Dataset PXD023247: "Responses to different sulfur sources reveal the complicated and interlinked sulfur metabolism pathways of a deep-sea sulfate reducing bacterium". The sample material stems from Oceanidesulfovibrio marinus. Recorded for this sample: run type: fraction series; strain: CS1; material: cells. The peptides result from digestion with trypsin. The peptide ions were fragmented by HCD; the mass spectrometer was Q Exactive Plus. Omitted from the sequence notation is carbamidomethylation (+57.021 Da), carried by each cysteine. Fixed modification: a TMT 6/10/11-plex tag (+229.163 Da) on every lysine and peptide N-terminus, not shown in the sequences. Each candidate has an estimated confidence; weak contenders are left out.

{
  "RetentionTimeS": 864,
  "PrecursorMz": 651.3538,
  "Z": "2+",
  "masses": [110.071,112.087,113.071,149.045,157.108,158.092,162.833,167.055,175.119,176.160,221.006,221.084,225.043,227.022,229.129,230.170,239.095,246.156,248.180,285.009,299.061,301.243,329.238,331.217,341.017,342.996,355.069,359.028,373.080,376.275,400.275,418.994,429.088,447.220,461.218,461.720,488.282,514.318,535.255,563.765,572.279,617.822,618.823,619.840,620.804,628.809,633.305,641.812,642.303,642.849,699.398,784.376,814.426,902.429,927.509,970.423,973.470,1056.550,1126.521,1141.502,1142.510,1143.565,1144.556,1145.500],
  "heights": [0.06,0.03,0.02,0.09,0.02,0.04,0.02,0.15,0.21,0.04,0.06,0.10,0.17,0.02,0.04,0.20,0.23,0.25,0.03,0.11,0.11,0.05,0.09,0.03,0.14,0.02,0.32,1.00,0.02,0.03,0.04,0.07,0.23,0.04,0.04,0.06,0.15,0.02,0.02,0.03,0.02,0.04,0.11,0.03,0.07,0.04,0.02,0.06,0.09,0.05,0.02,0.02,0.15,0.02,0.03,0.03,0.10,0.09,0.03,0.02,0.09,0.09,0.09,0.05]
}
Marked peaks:
175.119: y_1 +R
246.156: y_2 +A
488.282: y_4 +IE
902.429: y_8
973.470: y_9 +A
329.238: b_1 +V
400.275: b_2 +A
514.318: b_3 +N
699.398: b_5 +GQ
814.426: b_6 +D
927.509: b_7 +I
1056.550: b_8 +E
157.108: y_1-H2O
158.092: y_1-NH3
229.129: y_2-NH3
301.243: a_1
112.087: imm. R-NH3
230.170: cleaved tag
Hits:
#1 VANGQDIEAR - near certain
Modifications: only the fixed ones
Chemical formula: C51[13C]4H93N16[15N]O19
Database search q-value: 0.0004
Protein: Iron-containing alcohol dehydrogenase (DQK91_21595, A0A6P1Z9T4)
Position in protein: 235-244
Measured neutral mass: 1300.693 Da
Cleavage: one end was not made by the enzyme
Order not shown by the fragments: G4-Q5